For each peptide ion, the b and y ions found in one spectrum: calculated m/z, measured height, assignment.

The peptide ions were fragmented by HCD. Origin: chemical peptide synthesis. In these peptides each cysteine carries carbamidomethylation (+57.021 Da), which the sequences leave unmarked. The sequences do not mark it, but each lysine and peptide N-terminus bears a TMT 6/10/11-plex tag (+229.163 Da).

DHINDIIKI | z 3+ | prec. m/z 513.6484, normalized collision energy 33
<peaks>
241.632 = 5 [b2^2]
298.174 = 5 [b3^2]
345.197 = 3 [b1]
355.195 = 17 [b4^2]
412.709 = 100 [b5^2]
469.251 = 10 [b6^2]
482.256 = 33 [b2]
489.360 = 42 [y2]
525.793 = 1 [b7^2]
595.340 = 8 [b3]
602.444 = 39 [y3]
709.383 = 1 [b4]
715.528 = 7 [y4]
824.410 = 9 [b5]
830.555 = 6 [y5]
937.494 = 2 [b6]
944.598 = 5 [y6]
</peaks>

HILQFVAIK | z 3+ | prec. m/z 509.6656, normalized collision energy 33
<peaks>
240.660 = 3 [b2^2]
245.184 = 2 [y2^2]
297.202 = 10 [b3^2]
361.232 = 100 [b4^2]
367.229 = 21 [b1]
376.276 = 52 [y1]
434.766 = 34 [b5^2]
480.313 = 29 [b2]
484.300 = 4 [b6^2]
489.360 = 45 [y2]
560.397 = 91 [y3]
593.397 = 41 [b3]
659.465 = 24 [y4]
721.456 = 35 [b4]
806.534 = 12 [y5]
868.524 = 16 [b5]
967.593 = 2 [b6]
1038.630 = 2 [b7]
</peaks>

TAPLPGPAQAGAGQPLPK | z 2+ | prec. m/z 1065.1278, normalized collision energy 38
<peaks>
331.218 = 26 [b1]
376.276 = 7 [y1]
402.255 = 43 [b2]
473.328 = 100 [y2]
499.308 = 10 [b3]
586.413 = 2 [y3]
612.392 = 31 [b4]
683.465 = 21 [y4]
759.435 = 5 [y14^2]
766.466 = 5 [b6]
868.545 = 3 [y6]
934.556 = 2 [b8]
939.582 = 1 [y7]
996.604 = 3 [y8]
1062.615 = 2 [b9]
1067.641 = 3 [y9]
1133.652 = 1 [b10]
1446.790 = 1 [b14]
1517.864 = 2 [y14]
</peaks>